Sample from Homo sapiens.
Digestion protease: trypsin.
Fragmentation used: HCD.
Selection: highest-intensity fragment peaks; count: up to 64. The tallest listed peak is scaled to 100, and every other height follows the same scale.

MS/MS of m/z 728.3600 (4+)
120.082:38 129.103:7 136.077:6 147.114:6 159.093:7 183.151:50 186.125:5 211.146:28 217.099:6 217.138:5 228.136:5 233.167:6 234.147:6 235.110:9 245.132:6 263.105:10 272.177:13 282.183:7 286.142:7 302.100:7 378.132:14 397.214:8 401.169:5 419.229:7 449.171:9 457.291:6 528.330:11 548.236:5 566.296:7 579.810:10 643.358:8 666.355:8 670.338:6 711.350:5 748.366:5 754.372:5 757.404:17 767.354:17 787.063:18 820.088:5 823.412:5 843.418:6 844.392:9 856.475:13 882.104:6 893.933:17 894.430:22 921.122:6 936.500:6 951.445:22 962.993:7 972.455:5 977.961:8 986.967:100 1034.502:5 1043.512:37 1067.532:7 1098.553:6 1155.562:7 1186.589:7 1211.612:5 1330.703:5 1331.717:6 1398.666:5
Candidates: {"(ac)-QMLQGKPLADTMRPDTLQDYFGQSK": "99%"}
Formula: C126H200N34O41S2 | Explained intensity: 61% | Bonds covered: 13 of 24 | Species: Homo sapiens | Order not fixed by the main ion series: Q1-P7, M12-R13, P14-D15, T16-L17, D19-Y20, G22-Q23
Peak identities:
| m/z | ion |
|---|---|
| 120.082 | imm. F |
| 129.103 | y(1)-H2O |
| 136.077 | imm. Y |
| 147.114 | y(1) |
| 183.151 | int(PL-CO) |
| 186.125 | int(GK) |
| 211.146 | int(PL) |
| 217.138 | int(ML-CO) |
| 234.147 | y(2) |
| 245.132 | int(ML) |
| 282.183 | int(PLA) |
| 397.214 | int(PLAD) |
| 419.229 | y(4) |
| 566.296 | y(5) |
| 670.338 | b(12)-NH3++ |
| 711.350 | b(6)-NH3 |
| 843.418 | y(14)++ |
| 844.392 | y(7) |
| 893.933 | y(15)++ |
| 894.430 | y(15)++ 13C |
| 951.445 | y(16)++ |
| 972.455 | y(8) |
| 977.961 | y(17)-H2O++ |
| 986.967 | y(17)++ |
| 1034.502 | y(18)-H2O++ |
| 1043.512 | y(18)++ |
| 1067.532 | y(9)-H2O |
| 1186.589 | y(10) |
| 1398.666 | y(12) |